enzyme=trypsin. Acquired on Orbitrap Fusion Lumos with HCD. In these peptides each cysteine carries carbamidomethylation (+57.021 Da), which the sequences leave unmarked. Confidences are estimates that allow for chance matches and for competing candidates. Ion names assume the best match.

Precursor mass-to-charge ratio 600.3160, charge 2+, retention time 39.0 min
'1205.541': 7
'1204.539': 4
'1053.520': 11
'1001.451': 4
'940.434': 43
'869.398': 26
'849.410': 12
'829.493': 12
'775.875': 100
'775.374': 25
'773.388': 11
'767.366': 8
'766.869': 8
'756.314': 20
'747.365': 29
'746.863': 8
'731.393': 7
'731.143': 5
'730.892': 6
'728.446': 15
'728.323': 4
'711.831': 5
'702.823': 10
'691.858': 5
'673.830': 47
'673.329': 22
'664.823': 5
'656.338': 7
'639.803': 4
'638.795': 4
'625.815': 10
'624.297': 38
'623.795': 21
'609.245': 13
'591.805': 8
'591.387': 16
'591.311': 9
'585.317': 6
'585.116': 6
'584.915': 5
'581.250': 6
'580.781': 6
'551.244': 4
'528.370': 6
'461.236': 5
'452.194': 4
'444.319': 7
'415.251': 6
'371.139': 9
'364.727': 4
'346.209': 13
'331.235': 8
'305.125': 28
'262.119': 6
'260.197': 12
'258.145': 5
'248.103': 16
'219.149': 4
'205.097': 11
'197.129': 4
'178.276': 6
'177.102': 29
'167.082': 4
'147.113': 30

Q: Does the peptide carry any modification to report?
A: Yes, cyclisation to pyroglutamate on the N-terminus.

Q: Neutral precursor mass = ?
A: Neutral mass: 1198.617 Da; formula: (m/z − 1.00728) × 2.

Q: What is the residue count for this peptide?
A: 10 amino acid residues.

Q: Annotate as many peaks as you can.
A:
147.113 → y1
260.197 → y2
331.235 → y3
444.319 → y4
591.387 → y5
728.446 → y6
364.727 → y6++
829.493 → y7
415.251 → y7++
371.139 → b3
609.245 → b5
305.125 → b5++
756.314 → b6
869.398 → b7
940.434 → b8
1053.520 → b9
581.250 → a5
728.323 → a6
591.311 → precursor-H2O++
591.805 → precursor-NH3++

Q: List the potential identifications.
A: (-17.03)-QMQTHFLALK [99%]